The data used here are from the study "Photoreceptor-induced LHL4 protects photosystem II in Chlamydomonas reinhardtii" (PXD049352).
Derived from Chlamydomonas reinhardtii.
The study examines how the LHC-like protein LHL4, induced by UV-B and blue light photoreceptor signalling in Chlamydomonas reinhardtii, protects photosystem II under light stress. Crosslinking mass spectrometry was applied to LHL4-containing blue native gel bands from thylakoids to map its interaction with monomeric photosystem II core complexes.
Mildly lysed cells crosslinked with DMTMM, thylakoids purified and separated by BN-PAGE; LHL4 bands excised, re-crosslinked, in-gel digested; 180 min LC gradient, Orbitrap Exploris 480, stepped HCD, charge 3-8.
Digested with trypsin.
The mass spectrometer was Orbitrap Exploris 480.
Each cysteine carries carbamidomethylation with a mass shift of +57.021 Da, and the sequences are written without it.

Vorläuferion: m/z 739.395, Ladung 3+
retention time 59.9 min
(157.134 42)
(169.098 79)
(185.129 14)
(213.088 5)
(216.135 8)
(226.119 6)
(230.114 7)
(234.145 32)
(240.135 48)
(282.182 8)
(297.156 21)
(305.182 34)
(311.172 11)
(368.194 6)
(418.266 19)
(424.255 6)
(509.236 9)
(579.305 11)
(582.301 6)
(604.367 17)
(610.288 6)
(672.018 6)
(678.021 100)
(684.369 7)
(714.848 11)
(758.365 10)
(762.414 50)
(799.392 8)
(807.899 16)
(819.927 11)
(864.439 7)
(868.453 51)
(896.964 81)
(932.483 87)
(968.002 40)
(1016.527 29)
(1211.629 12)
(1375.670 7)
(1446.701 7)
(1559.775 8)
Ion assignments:
| m/z | ion |
|---|---|
| 678.021 | y21+++ |
| 932.483 | y19++ |
| 896.964 | y18++ |
| 169.098 | PA internal |
| 868.453 | y17++ |
| 762.414 | y15++ |
| 240.135 | PAA internal |
| 157.134 | a2 |
| 968.002 | y20++ |
| 305.182 | y3 |
| 234.145 | y2 |
| 1016.527 | y21++ |
| 297.156 | PAAG internal |
| 418.266 | y4 |
| 604.367 | y6 |
| 185.129 | b2 |
| 1211.629 | y12 |
| 819.927 | y16++ |
| 509.236 | PAAGPD internal |
| 282.182 | b3 |
| 216.135 | y2-H2O |
| 684.369 | y13++ |
| 226.119 | AGP internal |
| 424.255 | b5 |
| 213.088 | PD internal |
Sequence: ALPAAGPDGVRPPSPNDSVIASK, 99%
Formula: C96H158N28O32; Theoretical neutral mass: 2215.1597 Da; Matched intensity: 87%; Bonds covered: 13 of 22; Organism: Chlamydomonas reinhardtii; Observed mass: 2215.163 Da